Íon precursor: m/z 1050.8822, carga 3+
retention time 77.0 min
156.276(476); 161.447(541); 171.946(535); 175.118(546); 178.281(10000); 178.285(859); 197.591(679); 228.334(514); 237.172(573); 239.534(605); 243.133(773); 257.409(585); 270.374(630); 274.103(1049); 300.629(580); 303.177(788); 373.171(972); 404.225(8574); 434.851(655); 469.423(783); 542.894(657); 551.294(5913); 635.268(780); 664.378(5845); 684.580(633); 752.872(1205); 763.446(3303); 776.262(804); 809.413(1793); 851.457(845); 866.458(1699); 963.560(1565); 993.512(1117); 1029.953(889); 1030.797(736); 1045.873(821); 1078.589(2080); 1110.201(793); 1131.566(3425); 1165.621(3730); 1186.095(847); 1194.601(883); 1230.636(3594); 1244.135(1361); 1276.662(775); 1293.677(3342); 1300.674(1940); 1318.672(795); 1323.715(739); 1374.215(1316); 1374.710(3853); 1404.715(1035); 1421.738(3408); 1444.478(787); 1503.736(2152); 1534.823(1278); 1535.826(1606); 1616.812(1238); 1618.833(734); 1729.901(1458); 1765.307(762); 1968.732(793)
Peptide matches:
1) GINLKEDDFVVSGEILQQSDSIVLFTQR: very high
Modified residues: none
Theoretical neutral mass: 3149.6245 Da
Precursor mass error: +0.1 ppm
Bonds covered: 15 of 27
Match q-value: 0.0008
Species: Bacillus subtilis
Order not fixed by the main ion series: G1-V10, S12-E14, S21-I22
Fragment ions:
175.118  y1 +R
303.177  y2 +Q
404.225  y3 +T
551.294  y4 +F
664.378  y5 +L
763.446  y6 +V
963.560  y8 +SI
1078.589  y9 +D
1165.621  y10 +S
1293.677  y11 +Q
1421.738  y12 +Q
1534.823  y13 +L
1131.566  b10
1230.636  b11 +V
1503.736  b14 +SGE
1616.812  b15 +I
1729.901  b16 +L
993.512  b18^2 +QQ
1194.601  b22^2
1244.135  b23^2 +V
1300.674  b24^2 +L
1374.215  b25^2 +F
1276.662  y11-NH3
1404.715  y12-NH3
1186.095  b22-NH3^2
243.133  int. EI
274.103  int. SGE
373.171  int. KED
1374.710  b25^2 iso1
1535.826  y13 iso1

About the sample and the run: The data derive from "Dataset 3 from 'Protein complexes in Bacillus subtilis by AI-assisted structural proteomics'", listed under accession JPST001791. The analysed material came from Bacillus subtilis subsp. subtilis str. 168. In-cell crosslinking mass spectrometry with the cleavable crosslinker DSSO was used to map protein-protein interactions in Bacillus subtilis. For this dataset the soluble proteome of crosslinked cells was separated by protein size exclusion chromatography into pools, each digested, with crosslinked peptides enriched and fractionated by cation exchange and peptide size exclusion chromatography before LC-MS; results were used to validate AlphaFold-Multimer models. The sample: strain: 168; material: cells, soluble proteome; treatment: in-cell crosslinking with DSSO; extract: crosslinked peptides enriched by cation exchange and size exclusion chromatography. Digestion of the proteins employed trypsin. Instrument | Orbitrap Fusion Lumos.